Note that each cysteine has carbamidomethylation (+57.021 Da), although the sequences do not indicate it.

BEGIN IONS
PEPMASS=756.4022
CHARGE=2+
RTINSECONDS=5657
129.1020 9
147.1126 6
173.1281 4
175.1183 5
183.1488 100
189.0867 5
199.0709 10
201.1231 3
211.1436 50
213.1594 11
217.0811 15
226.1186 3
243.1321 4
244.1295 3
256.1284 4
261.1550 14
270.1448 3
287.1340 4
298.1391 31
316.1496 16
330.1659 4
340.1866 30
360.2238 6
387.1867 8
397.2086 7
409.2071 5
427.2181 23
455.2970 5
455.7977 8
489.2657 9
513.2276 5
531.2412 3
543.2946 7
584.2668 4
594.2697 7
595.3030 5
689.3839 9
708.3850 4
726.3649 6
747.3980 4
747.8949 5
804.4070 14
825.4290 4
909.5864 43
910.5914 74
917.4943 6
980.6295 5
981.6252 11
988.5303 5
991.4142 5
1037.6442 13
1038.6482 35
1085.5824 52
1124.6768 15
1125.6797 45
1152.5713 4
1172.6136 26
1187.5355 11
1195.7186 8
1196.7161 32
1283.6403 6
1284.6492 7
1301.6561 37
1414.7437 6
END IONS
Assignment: PIESPAIDSIEVNK (confidence 0.99)
PTMs: none | Theoretical neutral mass: 1510.7879 Da | Mass error: +1.3 ppm | Share of listed intensity explained: 61% | Backbone bonds with an ion: 12 of 13 | Measured neutral mass: 1510.790 Da
Explained peaks:
| m/z | ion |
|---|---|
| 183.1488 | a2 |
| 1085.5824 | y10 |
| 211.1436 | b2 |
| 1301.6561 | y12 |
| 298.1391 | internal-IDS-H2O |
| 340.1866 | b3 |
| 1172.6136 | y11 |
| 427.2181 | b4 |
| 316.1496 | internal-IDS |
| 217.0811 | internal-ES |
| 261.1550 | y2 |
| 804.4070 | y7 |
| 199.0709 | internal-ES-H2O |
| 129.1020 | y1-H2O |
| 689.3839 | y6 |
| 489.2657 | y4 |
| 387.1867 | internal-AIDS |
| 543.2946 | y10^2 |
| 1284.6492 | y12-H2O iso1 |
| 397.2086 | internal-PAID |
| 360.2238 | y3 |
| 1414.7437 | y13 |
| 1283.6403 | y12-H2O |
| 147.1126 | y1 |
| 917.4943 | y8 |
| 988.5303 | y9 |
| 189.0867 | internal-ES-CO |
| 595.3030 | b6 |
| 409.2071 | b4-H2O |
| 747.8949 | prec-H2O^2 iso1 |
| 747.3980 | prec-H2O^2 |
| 256.1284 | internal-SPA |
| 708.3850 | b7 |
| 1152.5713 | b11 |
| 330.1659 | internal-IES |
| 173.1281 | internal-SI-CO |
| 243.1321 | internal-IE |
| 244.1295 | y2-NH3 |
| 201.1231 | internal-SI |

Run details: Peptides were produced with trypsin as the protease. The measurements used Orbitrap Exploris 480 as the mass spectrometer and HCD for fragmentation.